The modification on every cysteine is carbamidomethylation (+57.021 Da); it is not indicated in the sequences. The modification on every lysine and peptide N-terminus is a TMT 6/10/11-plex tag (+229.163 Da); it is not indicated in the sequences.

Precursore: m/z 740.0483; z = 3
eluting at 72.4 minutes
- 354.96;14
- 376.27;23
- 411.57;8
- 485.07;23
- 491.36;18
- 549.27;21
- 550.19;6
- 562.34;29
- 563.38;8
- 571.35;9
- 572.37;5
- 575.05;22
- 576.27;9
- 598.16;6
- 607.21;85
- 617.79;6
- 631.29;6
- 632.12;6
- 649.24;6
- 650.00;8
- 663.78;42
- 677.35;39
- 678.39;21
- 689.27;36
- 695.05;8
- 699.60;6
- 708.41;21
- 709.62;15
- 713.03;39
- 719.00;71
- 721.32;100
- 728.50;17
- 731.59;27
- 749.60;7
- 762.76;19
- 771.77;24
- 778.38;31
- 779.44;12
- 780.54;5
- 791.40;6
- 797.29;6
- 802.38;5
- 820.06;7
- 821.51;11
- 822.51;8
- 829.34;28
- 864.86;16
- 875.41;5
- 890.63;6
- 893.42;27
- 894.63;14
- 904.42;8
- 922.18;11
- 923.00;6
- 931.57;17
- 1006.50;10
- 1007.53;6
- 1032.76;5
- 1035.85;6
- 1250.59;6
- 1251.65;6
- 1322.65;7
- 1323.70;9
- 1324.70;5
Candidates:
1. VIEHIM[Oxidation]EDLDTN[Deamidated]ADK (prob. 98%)
Modifications: oxidation on M6 and deamidation on N12 | Elemental formula: C89[13C]8H158N20[15N]2O34S | Calculated mass: 2217.1241 Da | Precursor error: -0.4 ppm | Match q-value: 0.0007 | Source protein: Protein S100-A9 (S100A9, P06702) | Species: Homo sapiens | Observed mass: 2217.123 Da | Order taken from the database: V1-E3
Assignments: 376.27 -> y1 | 491.36 -> y2 | 562.34 -> y3 | 677.35 -> y4 | 778.38 -> y5 | 893.42 -> y6 | 1006.50 -> y7 | 1250.59 -> y9 | 699.60 -> y10(2+) | 571.35 -> b3 | 708.41 -> b4 | 354.96 -> b4(2+) | 821.51 -> b5 | 485.07 -> b6(2+) | 549.27 -> b7(2+) | 607.21 -> b8(2+) | 663.78 -> b9(2+) | 721.32 -> b10(2+) | 771.77 -> b11(2+) | 829.34 -> b12(2+) | 864.86 -> b13(2+) | 922.18 -> b14(2+) | 875.41 -> y6-H2O | 820.06 -> b12-H2O(2+) | 563.38 -> y3 13C | 678.39 -> y4 13C | 779.44 -> y5 13C | 822.51 -> b5 13C | 1007.53 -> y7 13C | 1251.65 -> y9 13C

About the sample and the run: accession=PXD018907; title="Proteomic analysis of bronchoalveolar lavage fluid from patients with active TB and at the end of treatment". The sample was prepared from Homo sapiens. The sample: material: bronchoalveolar lavage fluid supernatant; mixed groups: active TB pretreatment and end of treatment in one TMT set; extract: albumin and IgG depleted, C18 StageTip fractionated peptides; fraction: fraction 3. Digestion enzyme: trypsin. The instrument in this experiment was Orbitrap Fusion Lumos; ions were fragmented by CID. Fragment m/z values are accurate only to about 0.5.